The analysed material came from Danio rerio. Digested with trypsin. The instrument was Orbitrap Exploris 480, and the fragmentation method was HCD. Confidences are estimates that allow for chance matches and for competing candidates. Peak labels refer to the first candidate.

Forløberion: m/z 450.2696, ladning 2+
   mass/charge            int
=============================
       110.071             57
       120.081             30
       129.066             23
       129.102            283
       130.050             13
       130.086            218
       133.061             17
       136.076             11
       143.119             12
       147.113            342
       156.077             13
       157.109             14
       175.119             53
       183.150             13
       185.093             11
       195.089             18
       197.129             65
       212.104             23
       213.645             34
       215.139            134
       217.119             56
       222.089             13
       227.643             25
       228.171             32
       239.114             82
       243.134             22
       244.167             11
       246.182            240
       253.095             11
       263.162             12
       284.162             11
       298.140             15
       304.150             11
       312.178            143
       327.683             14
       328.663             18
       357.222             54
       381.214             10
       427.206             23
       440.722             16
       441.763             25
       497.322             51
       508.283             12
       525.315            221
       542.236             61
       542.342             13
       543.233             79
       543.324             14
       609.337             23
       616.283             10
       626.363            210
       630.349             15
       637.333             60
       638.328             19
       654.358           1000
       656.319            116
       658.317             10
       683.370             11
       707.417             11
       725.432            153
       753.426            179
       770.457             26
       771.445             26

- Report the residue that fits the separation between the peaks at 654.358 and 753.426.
  The residue matching the gap of 99.068 is valine (V), residue mass 99.068.

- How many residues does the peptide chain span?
  8 residues.

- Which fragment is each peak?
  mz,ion
147.11,y1
246.18,y2
630.35,y6
357.22,b3
227.64,b4^2
525.32,b5
263.16,b5^2
654.36,b6
327.68,b6^2
753.43,b7
129.10,y1-18
130.09,y1-17
228.17,y2-18
637.33,b6-17
497.32,a5
626.36,a6
725.43,a7
185.09,SP internal
298.14,PAE internal

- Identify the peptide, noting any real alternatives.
  RLSPAEVK
Probability: 0.99

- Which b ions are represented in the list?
  b3, b4, b5, b6 and b7.

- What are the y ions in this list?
  y1, y2 and y6.